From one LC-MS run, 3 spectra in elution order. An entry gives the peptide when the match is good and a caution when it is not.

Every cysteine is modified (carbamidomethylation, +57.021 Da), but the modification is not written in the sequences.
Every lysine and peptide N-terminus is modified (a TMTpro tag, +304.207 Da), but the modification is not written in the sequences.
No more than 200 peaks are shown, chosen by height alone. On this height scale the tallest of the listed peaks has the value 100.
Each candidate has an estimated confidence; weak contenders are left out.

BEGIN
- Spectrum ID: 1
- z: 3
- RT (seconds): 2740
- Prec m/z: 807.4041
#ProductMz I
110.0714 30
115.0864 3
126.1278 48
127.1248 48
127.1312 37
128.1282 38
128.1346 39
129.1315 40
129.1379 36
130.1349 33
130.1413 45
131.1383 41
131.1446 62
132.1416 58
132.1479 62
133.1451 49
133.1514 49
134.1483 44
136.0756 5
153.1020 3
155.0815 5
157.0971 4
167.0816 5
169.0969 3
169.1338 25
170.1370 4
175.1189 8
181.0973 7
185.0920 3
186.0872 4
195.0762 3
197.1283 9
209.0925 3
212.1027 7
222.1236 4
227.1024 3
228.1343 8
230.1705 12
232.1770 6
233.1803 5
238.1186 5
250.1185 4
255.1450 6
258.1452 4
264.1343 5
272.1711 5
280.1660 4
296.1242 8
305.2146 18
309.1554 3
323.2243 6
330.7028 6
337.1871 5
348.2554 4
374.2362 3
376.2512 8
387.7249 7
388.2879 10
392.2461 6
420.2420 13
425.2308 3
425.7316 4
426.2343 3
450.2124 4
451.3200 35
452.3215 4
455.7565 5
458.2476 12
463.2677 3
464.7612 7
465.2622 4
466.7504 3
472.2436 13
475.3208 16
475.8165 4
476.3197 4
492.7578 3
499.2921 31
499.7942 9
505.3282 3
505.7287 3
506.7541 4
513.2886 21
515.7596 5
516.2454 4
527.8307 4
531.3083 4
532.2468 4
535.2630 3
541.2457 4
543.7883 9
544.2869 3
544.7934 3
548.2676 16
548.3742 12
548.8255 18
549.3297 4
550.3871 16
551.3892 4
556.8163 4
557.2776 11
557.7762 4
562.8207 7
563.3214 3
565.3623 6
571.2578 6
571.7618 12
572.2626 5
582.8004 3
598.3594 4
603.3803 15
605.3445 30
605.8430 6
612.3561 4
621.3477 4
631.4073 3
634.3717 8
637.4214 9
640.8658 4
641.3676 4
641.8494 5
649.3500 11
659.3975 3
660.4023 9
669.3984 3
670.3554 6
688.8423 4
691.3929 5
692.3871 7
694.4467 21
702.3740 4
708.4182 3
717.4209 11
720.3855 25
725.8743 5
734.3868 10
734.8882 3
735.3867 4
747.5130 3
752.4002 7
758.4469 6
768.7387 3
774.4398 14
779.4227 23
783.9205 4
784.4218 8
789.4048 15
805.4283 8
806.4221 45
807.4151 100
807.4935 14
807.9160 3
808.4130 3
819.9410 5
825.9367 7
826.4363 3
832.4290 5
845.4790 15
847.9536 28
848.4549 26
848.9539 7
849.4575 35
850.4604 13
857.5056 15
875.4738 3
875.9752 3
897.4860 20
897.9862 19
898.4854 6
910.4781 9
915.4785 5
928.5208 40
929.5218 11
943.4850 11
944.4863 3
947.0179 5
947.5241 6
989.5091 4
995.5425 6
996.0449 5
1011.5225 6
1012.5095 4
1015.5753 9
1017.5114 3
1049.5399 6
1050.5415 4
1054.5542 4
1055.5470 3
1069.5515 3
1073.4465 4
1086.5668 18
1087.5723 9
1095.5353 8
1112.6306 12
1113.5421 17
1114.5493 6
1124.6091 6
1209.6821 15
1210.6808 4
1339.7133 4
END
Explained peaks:
m/z 451.3200: y1+
m/z 550.3871: y2+
m/z 637.4214: y3+
m/z 694.4467: y4+
m/z 857.5056: y5+
m/z 1015.5753: y7+
m/z 1112.6306: y8+
m/z 556.8163: y8++
m/z 1209.6821: y9+
m/z 605.3445: y9++
m/z 392.2461: b1+
m/z 505.3282: b2+
m/z 634.3717: b3+
m/z 691.3929: b4+
m/z 943.4850: b6+
m/z 472.2436: b6++
m/z 1012.5095: b7-H3PO4+
m/z 506.7541: b7-H3PO4++
m/z 1113.5421: b8-H3PO4+
m/z 557.2776: b8-H3PO4++
m/z 516.2454: int PPSAY
m/z 110.0714: H immonium
m/z 136.0756: Y immonium
m/z 305.2146: cleaved tag
m/z 126.1278: reporter ion
m/z 127.1248: reporter ion
m/z 127.1312: reporter ion
m/z 128.1282: reporter ion
m/z 128.1346: reporter ion
m/z 129.1315: reporter ion
m/z 129.1379: reporter ion
m/z 130.1349: reporter ion
m/z 130.1413: reporter ion
m/z 131.1383: reporter ion
m/z 131.1446: reporter ion
m/z 132.1416: reporter ion
m/z 132.1479: reporter ion
m/z 133.1451: reporter ion
m/z 133.1514: reporter ion
m/z 134.1483: reporter ion
m/z 452.3215: y1+ 13C
m/z 551.3892: y2+ 13C
m/z 557.7762: b8-H3PO4++ 13C
m/z 605.8430: y9++ 13C
m/z 944.4863: b6+ 13C
m/z 1114.5493: b8-H3PO4+ 13C
m/z 1210.6808: y9+ 13C
First choice: SLEGDHS[Phospho]TPPSAYGSVK 0.75; SLEGDHST[Phospho]PPSAYGSVK 0.25
Same sequence; the site is what is uncertain.
Precursor neutral mass: 2419.190 Da

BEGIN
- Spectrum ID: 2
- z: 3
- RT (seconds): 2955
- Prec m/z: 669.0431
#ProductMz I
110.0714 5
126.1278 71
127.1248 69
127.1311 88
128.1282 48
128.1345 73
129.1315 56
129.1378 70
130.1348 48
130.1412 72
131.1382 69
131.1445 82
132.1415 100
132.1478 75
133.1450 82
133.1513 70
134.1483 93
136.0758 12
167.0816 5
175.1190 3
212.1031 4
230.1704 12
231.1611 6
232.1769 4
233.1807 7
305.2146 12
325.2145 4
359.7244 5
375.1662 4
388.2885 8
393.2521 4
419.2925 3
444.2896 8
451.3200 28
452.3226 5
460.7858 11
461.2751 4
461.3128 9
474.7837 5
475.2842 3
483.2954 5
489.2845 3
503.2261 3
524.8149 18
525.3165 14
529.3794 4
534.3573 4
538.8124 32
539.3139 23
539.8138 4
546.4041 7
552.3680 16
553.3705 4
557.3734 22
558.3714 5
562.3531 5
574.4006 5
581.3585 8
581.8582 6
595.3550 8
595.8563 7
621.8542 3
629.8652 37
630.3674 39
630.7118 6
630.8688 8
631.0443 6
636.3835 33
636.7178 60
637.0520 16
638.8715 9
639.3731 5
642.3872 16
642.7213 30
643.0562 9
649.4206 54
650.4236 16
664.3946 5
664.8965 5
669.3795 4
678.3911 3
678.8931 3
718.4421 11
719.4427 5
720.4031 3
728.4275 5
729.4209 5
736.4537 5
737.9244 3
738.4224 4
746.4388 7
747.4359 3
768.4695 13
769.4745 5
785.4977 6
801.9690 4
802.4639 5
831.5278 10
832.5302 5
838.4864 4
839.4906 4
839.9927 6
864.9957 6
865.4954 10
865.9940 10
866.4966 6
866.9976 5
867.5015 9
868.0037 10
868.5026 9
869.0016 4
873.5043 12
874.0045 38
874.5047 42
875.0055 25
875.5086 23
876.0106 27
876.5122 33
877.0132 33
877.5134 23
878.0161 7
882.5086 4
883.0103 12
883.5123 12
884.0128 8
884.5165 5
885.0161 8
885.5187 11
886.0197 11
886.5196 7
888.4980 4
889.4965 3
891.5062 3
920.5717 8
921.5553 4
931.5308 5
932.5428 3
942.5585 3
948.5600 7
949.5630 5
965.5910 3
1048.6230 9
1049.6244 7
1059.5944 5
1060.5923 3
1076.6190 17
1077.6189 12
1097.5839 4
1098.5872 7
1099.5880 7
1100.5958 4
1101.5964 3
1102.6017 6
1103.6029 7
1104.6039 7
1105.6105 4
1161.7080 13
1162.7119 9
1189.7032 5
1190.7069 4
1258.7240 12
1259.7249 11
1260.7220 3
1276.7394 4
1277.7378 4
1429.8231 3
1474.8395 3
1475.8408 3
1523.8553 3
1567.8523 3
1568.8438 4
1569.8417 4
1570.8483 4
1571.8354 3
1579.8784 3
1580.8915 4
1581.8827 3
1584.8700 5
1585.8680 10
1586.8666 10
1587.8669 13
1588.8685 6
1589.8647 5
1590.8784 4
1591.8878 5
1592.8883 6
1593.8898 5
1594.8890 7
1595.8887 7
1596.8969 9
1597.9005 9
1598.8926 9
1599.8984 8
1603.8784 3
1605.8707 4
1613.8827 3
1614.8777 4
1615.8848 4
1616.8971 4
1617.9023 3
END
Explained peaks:
m/z 451.3200: y1+
m/z 552.3680: y2+
m/z 649.4206: y3+
m/z 325.2145: y3++
m/z 461.3128: b1+
m/z 231.1611: b1++
m/z 574.4006: b2+
m/z 785.4977: b4+
m/z 393.2521: b4++
m/z 948.5600: b5+
m/z 474.7837: b5++
m/z 1076.6190: b6+
m/z 538.8124: b6++
m/z 1189.7032: b7+
m/z 595.3550: b7++
m/z 534.3573: y2-H2O+
m/z 718.4421: y4-H3PO4+
m/z 359.7244: y4-H3PO4++
m/z 831.5278: y5-H3PO4+
m/z 557.3734: b2-NH3+
m/z 768.4695: b4-NH3+
m/z 931.5308: b5-NH3+
m/z 1059.5944: b6-NH3+
m/z 1258.7240: b8-H3PO4+
m/z 629.8652: b8-H3PO4++
m/z 678.3911: b9-H3PO4++
m/z 546.4041: a2+
m/z 1048.6230: a6+
m/z 1161.7080: a7+
m/z 636.3835: p-H3PO4+++
m/z 375.1662: int PNY
m/z 503.2261: int PNYQ
m/z 136.0758: Y immonium
m/z 305.2146: cleaved tag
m/z 126.1278: reporter ion
m/z 127.1248: reporter ion
m/z 127.1311: reporter ion
m/z 128.1282: reporter ion
m/z 128.1345: reporter ion
m/z 129.1315: reporter ion
m/z 129.1378: reporter ion
m/z 130.1348: reporter ion
m/z 130.1412: reporter ion
m/z 131.1382: reporter ion
m/z 131.1445: reporter ion
m/z 132.1415: reporter ion
m/z 132.1478: reporter ion
m/z 133.1450: reporter ion
m/z 133.1513: reporter ion
m/z 134.1483: reporter ion
m/z 452.3226: y1+ 13C
m/z 475.2842: b5++ 13C
m/z 539.3139: b6++ 13C
m/z 539.8138: b6++ 13C2
m/z 553.3705: y2+ 13C
m/z 558.3714: b2-NH3+ 13C
m/z 595.8563: b7++ 13C
m/z 630.3674: b8-H3PO4++ 13C
m/z 630.8688: b8-H3PO4++ 13C2
m/z 636.7178: p-H3PO4+++ 13C
m/z 637.0520: p-H3PO4+++ 13C2
m/z 650.4236: y3+ 13C
m/z 678.8931: b9-H3PO4++ 13C
m/z 719.4427: y4-H3PO4+ 13C
m/z 769.4745: b4-NH3+ 13C
m/z 832.5302: y5-H3PO4+ 13C
m/z 949.5630: b5+ 13C
m/z 1049.6244: a6+ 13C
m/z 1060.5923: b6-NH3+ 13C
m/z 1077.6189: b6+ 13C
m/z 1162.7119: a7+ 13C
m/z 1190.7069: b7+ 13C
m/z 1259.7249: b8-H3PO4+ 13C
m/z 1260.7220: b8-H3PO4+ 13C2
First choice: RIPNYQLS[Phospho]PTK 0.99
Cleavages seen: 9 of 10; Precursor neutral mass: 2004.107 Da

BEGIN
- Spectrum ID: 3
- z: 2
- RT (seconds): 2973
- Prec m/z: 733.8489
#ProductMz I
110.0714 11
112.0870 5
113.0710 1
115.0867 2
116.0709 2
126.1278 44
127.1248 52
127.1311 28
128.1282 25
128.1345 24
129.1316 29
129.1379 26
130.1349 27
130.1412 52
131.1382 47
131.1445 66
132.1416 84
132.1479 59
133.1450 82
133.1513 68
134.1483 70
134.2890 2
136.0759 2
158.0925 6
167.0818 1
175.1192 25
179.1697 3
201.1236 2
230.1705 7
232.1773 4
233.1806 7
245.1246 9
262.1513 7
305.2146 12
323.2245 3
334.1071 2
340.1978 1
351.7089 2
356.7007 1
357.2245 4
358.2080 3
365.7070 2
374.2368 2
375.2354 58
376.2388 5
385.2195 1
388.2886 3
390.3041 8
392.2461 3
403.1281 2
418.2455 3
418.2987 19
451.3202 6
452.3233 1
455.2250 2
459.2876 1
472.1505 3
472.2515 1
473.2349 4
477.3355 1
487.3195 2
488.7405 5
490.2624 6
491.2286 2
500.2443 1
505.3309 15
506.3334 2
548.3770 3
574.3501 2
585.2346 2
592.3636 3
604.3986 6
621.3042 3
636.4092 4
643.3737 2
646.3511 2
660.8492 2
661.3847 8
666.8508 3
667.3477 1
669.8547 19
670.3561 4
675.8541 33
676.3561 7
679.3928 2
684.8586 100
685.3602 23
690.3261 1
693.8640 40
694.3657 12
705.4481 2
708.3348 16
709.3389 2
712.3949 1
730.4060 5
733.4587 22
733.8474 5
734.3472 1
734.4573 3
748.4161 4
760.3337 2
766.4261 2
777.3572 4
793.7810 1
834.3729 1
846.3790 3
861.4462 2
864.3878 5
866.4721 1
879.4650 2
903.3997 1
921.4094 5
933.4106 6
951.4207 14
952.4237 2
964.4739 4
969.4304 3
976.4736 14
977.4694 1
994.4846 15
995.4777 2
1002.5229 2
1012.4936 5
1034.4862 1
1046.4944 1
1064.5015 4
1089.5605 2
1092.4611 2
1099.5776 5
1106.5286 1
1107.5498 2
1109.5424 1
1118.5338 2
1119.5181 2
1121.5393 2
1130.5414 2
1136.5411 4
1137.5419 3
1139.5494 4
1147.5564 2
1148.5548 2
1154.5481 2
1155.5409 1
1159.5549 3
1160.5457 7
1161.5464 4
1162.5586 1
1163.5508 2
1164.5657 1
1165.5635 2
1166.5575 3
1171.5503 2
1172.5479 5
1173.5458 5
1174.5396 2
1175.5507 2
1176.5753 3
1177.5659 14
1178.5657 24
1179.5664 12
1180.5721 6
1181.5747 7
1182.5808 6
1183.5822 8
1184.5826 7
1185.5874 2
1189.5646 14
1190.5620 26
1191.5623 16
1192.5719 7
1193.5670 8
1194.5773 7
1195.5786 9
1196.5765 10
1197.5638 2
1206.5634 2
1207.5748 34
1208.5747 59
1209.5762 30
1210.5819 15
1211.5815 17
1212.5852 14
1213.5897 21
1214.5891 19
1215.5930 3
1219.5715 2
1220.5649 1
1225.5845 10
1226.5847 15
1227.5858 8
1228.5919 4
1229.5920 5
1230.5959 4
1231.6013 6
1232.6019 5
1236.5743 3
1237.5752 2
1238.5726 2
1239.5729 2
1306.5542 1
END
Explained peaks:
m/z 175.1192: y1+
m/z 262.1513: y2+
m/z 375.2354: y3+
m/z 490.2624: y4+
m/z 621.3042: y5+
m/z 708.3348: y6+
m/z 418.2987: b1+
m/z 505.3309: b2+
m/z 592.3636: b3+
m/z 1092.4611: b7+
m/z 158.0925: y1-NH3+
m/z 245.1246: y2-NH3+
m/z 357.2245: y3-H2O+
m/z 358.2080: y3-NH3+
m/z 472.2515: y4-H2O+
m/z 473.2349: y4-NH3+
m/z 690.3261: y6-H2O+
m/z 777.3572: y7-H3PO4+
m/z 864.3878: y8-H3PO4+
m/z 951.4207: y9-H3PO4+
m/z 487.3195: b2-H2O+
m/z 574.3501: b3-H2O+
m/z 661.3847: b4-H3PO4+
m/z 748.4161: b5-H3PO4+
m/z 879.4650: b6-H3PO4+
m/z 994.4846: b7-H3PO4+
m/z 390.3041: a1+
m/z 477.3355: a2+
m/z 684.8586: p-H3PO4++
m/z 733.8474: p++
m/z 334.1071: int SMD
m/z 112.0870: R-NH3 immonium
m/z 305.2146: cleaved tag
m/z 126.1278: reporter ion
m/z 127.1248: reporter ion
m/z 127.1311: reporter ion
m/z 128.1282: reporter ion
m/z 128.1345: reporter ion
m/z 129.1316: reporter ion
m/z 129.1379: reporter ion
m/z 130.1349: reporter ion
m/z 130.1412: reporter ion
m/z 131.1382: reporter ion
m/z 131.1445: reporter ion
m/z 132.1416: reporter ion
m/z 132.1479: reporter ion
m/z 133.1450: reporter ion
m/z 133.1513: reporter ion
m/z 134.1483: reporter ion
m/z 376.2388: y3+ 13C
m/z 506.3334: b2+ 13C
m/z 685.3602: p-H3PO4++ 13C
m/z 709.3389: y6+ 13C
m/z 734.3472: p++ 13C
m/z 952.4237: y9-H3PO4+ 13C
First choice: LSSS[Phospho]SMDLSR 0.98
Cleavages seen: 9 of 9; Precursor neutral mass: 1465.683 Da

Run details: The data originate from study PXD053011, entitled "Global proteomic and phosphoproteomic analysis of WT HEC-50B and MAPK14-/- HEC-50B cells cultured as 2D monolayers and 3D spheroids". Sample species: Homo sapiens. Sample conditions: strain: HEC-50B; material: cells; time: 12 days culture; extract: phosphopeptides (Fe-NTA enrichment); mixed conditions: wild type and MAPK14 knockout, 2D monolayer and 3D spheroid; fraction: 3. Proteolysis was carried out with trypsin. Data were collected with HCD fragmentation on Orbitrap Exploris 480.